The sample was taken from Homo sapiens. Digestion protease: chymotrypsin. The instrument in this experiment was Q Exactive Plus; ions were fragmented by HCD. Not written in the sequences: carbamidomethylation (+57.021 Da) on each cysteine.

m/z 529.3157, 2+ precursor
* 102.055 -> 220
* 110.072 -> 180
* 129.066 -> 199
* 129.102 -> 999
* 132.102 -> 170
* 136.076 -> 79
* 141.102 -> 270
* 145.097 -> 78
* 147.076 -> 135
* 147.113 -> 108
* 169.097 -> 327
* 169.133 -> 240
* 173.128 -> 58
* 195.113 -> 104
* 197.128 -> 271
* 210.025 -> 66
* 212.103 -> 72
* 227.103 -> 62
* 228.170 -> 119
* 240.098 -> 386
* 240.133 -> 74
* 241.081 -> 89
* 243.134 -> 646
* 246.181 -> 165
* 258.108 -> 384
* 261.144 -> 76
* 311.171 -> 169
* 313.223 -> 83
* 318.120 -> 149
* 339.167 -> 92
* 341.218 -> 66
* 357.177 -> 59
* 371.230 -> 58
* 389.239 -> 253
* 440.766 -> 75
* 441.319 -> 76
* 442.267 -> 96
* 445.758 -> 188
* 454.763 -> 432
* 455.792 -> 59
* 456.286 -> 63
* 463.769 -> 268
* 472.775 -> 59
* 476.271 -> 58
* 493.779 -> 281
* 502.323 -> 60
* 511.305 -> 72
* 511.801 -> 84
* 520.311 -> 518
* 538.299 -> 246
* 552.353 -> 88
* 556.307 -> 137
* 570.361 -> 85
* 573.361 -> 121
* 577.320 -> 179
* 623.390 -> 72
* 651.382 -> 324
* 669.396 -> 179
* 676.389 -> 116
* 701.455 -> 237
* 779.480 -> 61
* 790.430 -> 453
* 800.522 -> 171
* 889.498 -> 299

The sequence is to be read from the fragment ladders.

Precursor neutral mass is 1056.617 Da (m/z 529.3157, charge state 2+).

y ions read from the C-terminal end; the starting point is water plus a proton (19.018):
y1 132.102: +113.084 = L/I
y2 261.144: +129.042 = E
y3 389.239: +128.095 = K
y4 502.323: +113.084 = L/I
y5 573.361: +71.038 = A
y6 701.455: +128.094 = K
y7 800.522: +99.067 = V
Spacing between the final y ion and MH+: 257.10 = a gap that may be A + W, or C(+57.02) + P, or E + Q (this step gives no order)

b series read N-terminus first; origin at a proton (1.007):
b2 258.108: +257.101 = a gap that may be A + W, or C(+57.02) + P, or E + Q (this step gives no order)
b3 357.177: +99.069 = V
b5 556.307: +199.130 = a gap that may be A + K (this step gives no order)
b6 669.396: +113.089 = L/I
What is left from the last b ion to MH+ less water: 370.22 = a gap, left open

So far the sequence reads <gap 257.101>VKALKEL, with masses in place of the unread parts. Leu and Ile weigh the same, so both are written L.

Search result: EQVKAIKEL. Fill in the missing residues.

EQ weighs 257.101, for the gap of 257.101.
Peptide mass: 1056.618 Da (calculated).

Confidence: high
Assignments: a1 = 102.055; y1 = 132.102; VK internal = 228.170; b2-H2O = 240.098; b2-NH3 = 241.081; y2-H2O = 243.134; b2 = 258.108; y2 = 261.144; KAI internal = 313.223; b3-H2O = 339.167; b3 = 357.177; y3-H2O = 371.230; y3 = 389.239; KAIK internal = 441.319; AIKE internal = 442.267; b8-H2O²⁺ = 454.763; y8-H2O²⁺ = 455.792; y8-NH3²⁺ = 456.286; b8²⁺ = 463.769; y4 = 502.323; prec-H2O²⁺ = 520.311; b5-H2O = 538.299; b5 = 556.307; y5 = 573.361; b6-H2O = 651.382; b6 = 669.396; y6 = 701.455; b7-H2O = 779.480; y7 = 800.522